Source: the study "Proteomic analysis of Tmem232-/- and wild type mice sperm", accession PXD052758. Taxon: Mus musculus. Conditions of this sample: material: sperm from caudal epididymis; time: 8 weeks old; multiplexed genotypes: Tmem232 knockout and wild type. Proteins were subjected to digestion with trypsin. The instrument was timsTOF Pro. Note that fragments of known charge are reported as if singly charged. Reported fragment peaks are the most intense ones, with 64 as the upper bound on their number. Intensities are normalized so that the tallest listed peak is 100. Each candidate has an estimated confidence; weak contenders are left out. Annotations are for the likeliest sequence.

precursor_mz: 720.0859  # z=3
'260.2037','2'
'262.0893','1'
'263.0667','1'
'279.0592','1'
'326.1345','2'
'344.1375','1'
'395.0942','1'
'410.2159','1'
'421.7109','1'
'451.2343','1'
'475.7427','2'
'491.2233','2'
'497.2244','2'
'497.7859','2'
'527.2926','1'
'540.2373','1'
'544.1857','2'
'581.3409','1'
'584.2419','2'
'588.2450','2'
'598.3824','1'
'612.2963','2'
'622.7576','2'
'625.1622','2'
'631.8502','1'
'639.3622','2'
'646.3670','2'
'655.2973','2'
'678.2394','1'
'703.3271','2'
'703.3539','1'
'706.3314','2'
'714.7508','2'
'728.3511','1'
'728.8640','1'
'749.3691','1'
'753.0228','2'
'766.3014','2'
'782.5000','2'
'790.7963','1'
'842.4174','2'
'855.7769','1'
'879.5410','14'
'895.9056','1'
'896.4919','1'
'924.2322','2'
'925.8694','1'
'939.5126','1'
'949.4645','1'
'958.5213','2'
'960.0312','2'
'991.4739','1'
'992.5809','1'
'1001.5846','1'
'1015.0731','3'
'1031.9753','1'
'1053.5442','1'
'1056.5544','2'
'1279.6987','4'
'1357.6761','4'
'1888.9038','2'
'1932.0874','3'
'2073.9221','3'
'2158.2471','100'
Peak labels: 598.38: y(5) | 782.50: y(7) +AI | 879.54: y(8) +P | 497.79: y(9)²⁺ +D | 1932.09: y(18) | 1279.70: b(12) | 992.58: b(19)²⁺ | 581.34: y(5)-NH3 | 631.85: b(12)-NH3²⁺ | 2158.25: precursor
Peptide: IIGATNRPDIIDPAILRPGR
Confidence: 0.65
Not ruled out: other (confidence 0.35)